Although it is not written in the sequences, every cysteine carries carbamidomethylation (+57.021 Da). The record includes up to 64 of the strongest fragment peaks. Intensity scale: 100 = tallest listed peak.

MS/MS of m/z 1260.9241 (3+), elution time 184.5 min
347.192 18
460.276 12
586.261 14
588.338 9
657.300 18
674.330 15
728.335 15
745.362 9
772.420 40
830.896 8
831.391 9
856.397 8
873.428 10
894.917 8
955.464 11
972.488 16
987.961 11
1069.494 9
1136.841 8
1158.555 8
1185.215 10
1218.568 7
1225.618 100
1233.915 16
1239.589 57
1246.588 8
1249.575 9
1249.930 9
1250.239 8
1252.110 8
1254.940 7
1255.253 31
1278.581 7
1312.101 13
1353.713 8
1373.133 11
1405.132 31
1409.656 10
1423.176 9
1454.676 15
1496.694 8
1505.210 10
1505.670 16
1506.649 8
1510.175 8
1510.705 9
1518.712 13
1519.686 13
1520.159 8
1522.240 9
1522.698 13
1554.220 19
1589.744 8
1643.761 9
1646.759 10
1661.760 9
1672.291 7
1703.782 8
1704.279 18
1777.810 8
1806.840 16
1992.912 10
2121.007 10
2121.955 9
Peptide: unidentified

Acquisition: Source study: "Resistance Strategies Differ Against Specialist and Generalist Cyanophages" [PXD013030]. Experimental condition: organism: Synechococcus; treatment: cyanophage infection. The digest was prepared with trypsin. Tandem mass spectra were obtained on Q Exactive by means of HCD fragmentation.